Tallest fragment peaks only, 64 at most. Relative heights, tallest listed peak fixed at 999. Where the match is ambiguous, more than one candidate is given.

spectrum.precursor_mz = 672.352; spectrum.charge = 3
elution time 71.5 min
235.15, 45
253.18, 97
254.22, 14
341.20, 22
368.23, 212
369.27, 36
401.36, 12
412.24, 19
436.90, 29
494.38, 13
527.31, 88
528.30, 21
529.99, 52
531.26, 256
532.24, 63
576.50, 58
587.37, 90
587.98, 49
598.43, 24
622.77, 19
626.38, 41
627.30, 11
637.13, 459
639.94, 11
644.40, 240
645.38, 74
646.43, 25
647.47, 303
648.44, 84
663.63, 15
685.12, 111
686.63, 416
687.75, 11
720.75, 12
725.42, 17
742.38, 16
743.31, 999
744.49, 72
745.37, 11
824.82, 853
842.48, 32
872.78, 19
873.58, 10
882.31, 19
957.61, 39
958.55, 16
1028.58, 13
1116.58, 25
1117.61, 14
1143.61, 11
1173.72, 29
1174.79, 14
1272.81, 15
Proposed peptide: (tmtpro)-GTIAPGADADVVIYDPH (0.99)
Calculated monoisotopic mass: 2014.0332 Da | Source protein: Dihydropyrimidinase (hydA, A0A5P2AME2) | Position in protein: 388-404 | Measured neutral mass: 2014.034 Da
Ion assignments:
235.15	y2-H2O
253.18	y2
368.23	y3
369.27	y3 isotope
436.90	b7++
529.99	b9++
531.26	y4
532.24	y4 isotope
576.50	b3
587.37	b10++
626.38	y5-H2O
627.30	y5-H2O isotope
637.13	b11++
644.40	y5
645.38	y5 isotope
647.47	b4
648.44	b4 isotope
685.12	y13++
686.63	b12++
743.31	y6 or b13++
824.82	b14++
842.48	y7
957.61	y8
958.55	y8 isotope
1028.58	y9
1143.61	y10
1173.72	b10
1174.79	b10 isotope

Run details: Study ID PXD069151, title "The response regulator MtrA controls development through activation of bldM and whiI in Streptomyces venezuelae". Sample organism: Streptomyces venezuelae. Mycelium from 5-day agar colonies lysed (SDS, French press, boiling), methanol/chloroform precipitated, trypsin digested, TMT16plex (12 channels) labelled, pooled, high-pH reversed-phase fractionated, analysed on Orbitrap Eclipse with RTS. Sample conditions: strain: NRRL B-65442; material: mycelium from agar colonies; time: 5 days; mixed channels: wild type and mtrA deletion, each on MYM agar and R2YE agar; genome: NZ_CP018074.1. enzyme=trypsin. Recorded with CID fragmentation (instrument: Orbitrap Eclipse). Fragments were measured at unit resolution, so match them within 0.5 m/z.